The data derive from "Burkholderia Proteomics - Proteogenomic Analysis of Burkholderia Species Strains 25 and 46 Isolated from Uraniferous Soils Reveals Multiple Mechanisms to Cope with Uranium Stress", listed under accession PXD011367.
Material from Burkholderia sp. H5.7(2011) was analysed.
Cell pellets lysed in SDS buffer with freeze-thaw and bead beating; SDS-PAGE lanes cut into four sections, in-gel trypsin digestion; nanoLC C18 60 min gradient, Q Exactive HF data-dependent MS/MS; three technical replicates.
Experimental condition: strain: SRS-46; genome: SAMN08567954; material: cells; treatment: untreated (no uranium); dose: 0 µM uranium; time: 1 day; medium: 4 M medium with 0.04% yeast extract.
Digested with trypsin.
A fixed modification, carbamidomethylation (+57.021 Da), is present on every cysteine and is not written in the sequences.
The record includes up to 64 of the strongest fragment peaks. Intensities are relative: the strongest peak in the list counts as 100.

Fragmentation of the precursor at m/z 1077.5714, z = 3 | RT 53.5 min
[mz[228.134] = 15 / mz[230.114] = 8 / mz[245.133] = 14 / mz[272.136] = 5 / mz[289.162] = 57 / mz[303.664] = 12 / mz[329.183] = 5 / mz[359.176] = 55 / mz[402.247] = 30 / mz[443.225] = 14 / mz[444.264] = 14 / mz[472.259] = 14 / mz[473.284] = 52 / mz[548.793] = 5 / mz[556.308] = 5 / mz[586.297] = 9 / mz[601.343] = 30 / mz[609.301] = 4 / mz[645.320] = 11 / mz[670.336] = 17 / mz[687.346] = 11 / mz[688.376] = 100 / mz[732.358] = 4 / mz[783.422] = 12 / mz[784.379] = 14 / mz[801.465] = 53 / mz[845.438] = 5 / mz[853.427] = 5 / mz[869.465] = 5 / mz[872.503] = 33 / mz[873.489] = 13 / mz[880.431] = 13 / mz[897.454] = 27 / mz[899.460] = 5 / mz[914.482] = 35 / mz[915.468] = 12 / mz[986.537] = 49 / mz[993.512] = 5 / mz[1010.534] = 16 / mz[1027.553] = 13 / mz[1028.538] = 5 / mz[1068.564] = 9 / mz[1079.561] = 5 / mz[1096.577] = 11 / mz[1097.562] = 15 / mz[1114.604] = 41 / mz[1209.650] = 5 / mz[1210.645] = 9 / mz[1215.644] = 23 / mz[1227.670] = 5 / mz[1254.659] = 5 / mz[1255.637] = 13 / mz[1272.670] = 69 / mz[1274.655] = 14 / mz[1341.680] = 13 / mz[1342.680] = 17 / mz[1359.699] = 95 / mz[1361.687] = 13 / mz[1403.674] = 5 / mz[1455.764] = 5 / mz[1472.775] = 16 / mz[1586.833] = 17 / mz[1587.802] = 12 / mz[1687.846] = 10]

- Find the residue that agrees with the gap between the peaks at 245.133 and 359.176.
  The residue matching the gap of 114.043 is asparagine (N), residue mass 114.043.

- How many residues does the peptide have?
  Residue count: 30.

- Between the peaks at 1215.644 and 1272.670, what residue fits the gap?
  They sit 57.026 apart, and that matches glycine (G) (residue mass 57.021).

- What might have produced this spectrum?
  MLNINTNILSLSTQTNLSGTQNALSQAINR
Probability: 99%
Alternative assignments: none close

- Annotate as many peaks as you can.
  228.134 = int. LN, 230.114 = int. TQ, 245.133 = b2, 272.136 = y2-NH3, 289.162 = y2, 329.183 = int. INT, 359.176 = b3, 402.247 = y3, 443.225 = int. NINT, 444.264 = a4, 472.259 = b4, 473.284 = y4, 548.793 = y10-H2O²⁺, 586.297 = b5, 601.343 = y5, 670.336 = b6-NH3, 687.346 = b6, 688.376 = y6, 784.379 = b7-NH3, 801.465 = y7, 872.503 = y8, 897.454 = b8-NH3, 899.460 = y17-H2O²⁺, 914.482 = b8, 986.537 = y9, 993.512 = y19-H2O²⁺, 1010.534 = b9-NH3, 1027.553 = b9, 1096.577 = b10-H2O, 1097.562 = b10-NH3, 1114.604 = b10, 1209.650 = b11-H2O, 1210.645 = b11-NH3, 1215.644 = y11, 1227.670 = b11, 1254.659 = y12-H2O, 1255.637 = y12-NH3, 1272.670 = y12, 1341.680 = y13-H2O, 1342.680 = y13-NH3, 1359.699 = y13, 1455.764 = y14-NH3, 1472.775 = y14, 1586.833 = y15

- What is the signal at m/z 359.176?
  It is b3 at m/z 359.176: the first 3 residues (MLN), charge 1+.